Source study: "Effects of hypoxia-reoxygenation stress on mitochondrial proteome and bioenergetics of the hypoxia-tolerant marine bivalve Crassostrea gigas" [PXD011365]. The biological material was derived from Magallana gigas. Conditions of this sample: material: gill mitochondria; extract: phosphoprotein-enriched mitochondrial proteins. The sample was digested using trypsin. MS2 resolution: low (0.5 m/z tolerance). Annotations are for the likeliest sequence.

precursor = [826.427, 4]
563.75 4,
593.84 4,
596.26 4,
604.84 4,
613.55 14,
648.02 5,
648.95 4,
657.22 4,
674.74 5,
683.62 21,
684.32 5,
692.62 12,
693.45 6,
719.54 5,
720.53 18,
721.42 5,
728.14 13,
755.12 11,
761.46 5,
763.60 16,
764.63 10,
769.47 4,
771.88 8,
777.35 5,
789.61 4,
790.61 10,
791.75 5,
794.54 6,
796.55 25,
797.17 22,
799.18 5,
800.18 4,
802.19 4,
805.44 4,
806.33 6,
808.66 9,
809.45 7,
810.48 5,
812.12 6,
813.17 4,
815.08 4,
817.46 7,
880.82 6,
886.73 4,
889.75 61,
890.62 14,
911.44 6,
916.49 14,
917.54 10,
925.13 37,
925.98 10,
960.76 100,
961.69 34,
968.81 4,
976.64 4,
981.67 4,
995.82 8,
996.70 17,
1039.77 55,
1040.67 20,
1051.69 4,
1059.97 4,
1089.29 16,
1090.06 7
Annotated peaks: 613.55 is b11 2+ | 692.62 is b13 2+ | 728.14 is b14 2+ | 763.60 is b15 2+ | 796.55 is y25 3+ or y16-H2O 2+ | 805.44 is y16 2+ | 889.75 is y18 2+ | 916.49 is b8 | 925.13 is y19 2+ | 960.76 is y20 2+ | 1039.77 is y22 2+ | 1089.29 is y23 2+
Possible sequences:
- KTDNSELQPLVSAAAPAAAAVVTQDDHGSPTIK (90%)
PTMs: none | Bonds covered: 7 of 32 | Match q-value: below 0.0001 | Neutral mass: 3301.679 Da